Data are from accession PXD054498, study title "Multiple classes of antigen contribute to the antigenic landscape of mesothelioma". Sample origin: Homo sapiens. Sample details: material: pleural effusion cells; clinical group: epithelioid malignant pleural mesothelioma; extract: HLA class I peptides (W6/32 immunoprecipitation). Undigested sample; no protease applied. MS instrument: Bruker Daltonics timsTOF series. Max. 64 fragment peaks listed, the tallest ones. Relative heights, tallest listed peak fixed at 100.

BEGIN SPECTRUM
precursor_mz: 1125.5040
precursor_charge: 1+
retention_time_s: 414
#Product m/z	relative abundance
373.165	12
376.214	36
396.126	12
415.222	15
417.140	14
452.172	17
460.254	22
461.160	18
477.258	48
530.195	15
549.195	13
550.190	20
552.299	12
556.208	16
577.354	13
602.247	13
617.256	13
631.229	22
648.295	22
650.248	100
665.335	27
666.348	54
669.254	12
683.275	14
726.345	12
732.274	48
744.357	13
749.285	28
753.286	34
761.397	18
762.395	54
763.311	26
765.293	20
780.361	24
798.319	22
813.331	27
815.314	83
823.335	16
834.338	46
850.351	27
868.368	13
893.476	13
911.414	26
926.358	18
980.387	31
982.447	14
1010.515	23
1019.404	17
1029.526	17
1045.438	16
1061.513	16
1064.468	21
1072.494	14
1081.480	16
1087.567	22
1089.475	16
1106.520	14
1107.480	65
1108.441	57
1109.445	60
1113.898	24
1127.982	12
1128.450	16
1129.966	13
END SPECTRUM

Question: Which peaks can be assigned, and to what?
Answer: y3 +TQK at 376.214, y4 +T at 477.258, y6 +ST at 665.335, y7 +D at 780.361, y8 +M at 911.414, b4 at 461.160, b6-18 at 631.229, b7-18 at 732.274, precursor-18 at 1107.480

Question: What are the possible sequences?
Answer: DVMDSTTTQK, 99%

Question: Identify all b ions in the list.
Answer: b4.

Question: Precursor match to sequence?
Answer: Calculation gives m/z 1125.5092, hence an error of -4.6 ppm.

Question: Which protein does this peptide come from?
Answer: Pre-mRNA-processing-splicing factor 8 (PRPF8, Q6P2Q9), residues 1650 to 1659.